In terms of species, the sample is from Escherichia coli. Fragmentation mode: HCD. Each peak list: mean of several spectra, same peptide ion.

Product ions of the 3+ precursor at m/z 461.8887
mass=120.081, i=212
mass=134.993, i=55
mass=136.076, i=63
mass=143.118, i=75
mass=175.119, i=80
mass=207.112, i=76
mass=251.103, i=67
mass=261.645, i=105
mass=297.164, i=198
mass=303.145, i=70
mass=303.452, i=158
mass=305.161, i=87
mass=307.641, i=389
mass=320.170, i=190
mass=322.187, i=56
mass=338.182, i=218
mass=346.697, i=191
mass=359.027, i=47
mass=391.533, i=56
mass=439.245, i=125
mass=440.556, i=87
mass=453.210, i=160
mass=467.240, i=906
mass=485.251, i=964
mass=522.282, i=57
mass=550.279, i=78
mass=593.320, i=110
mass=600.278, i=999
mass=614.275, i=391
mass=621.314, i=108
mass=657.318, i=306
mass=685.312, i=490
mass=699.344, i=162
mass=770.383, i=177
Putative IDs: {"RYFM[Oxidation]AVDYRF": 0.99}
Modifications: oxidation on M4 | Intensity explained: 78% | Bond coverage: 7 of 9 | Protein: Colicin I receptor (cirA, P17315) | Position in protein: 654-663 | Organism: Escherichia coli
Ion assignments:
mz,ion
120.08,immonium F
136.08,immonium Y
303.15,b2-NH3+
305.16,y2-NH3+
307.64,b4++
320.17,b2+
322.19,y2+
439.25,a3+
440.56,prec-CH4SO+++
467.24,b3+
485.25,y3+
550.28,b4-CH4SO+
600.28,y4+
614.28,b4+
621.31,b5-CH4SO+
657.32,a5+
685.31,b5+
699.34,y5+
770.38,y6+